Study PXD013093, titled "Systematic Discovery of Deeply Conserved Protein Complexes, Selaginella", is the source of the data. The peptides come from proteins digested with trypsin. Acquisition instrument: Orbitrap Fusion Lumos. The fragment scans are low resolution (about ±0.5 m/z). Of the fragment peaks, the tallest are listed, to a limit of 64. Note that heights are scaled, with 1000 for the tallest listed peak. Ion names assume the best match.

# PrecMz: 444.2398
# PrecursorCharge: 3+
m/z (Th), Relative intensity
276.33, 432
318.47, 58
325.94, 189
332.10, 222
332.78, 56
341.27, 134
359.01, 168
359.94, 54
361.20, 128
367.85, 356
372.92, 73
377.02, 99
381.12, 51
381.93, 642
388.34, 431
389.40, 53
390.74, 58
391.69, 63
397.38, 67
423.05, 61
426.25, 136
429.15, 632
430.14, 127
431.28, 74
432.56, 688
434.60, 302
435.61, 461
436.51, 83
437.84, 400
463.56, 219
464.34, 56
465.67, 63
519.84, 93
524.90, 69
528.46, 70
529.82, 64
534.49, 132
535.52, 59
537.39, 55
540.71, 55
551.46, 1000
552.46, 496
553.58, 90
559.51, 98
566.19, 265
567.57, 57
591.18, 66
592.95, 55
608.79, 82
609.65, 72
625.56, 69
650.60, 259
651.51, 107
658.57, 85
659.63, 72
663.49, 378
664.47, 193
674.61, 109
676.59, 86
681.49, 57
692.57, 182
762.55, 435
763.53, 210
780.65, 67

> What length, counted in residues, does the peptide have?
Residues: 10.

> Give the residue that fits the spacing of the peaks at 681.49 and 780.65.
The gap equals 99.16 and corresponds to valine (V), which has a residue mass of 99.07.

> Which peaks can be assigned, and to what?
388.34: y3 +IQK; 551.46: y4 +Y; 650.60: y5 +V; 325.94: y5++; 537.39: y8++ +FFE; 681.49: b5; 341.27: b5++; 780.65: b6 +V; 534.49: b4-H2O or y4-NH3; 389.40: y3 13C; 651.51: y5 13C

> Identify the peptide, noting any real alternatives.
- EKFFEVYIQK | very strong, 99%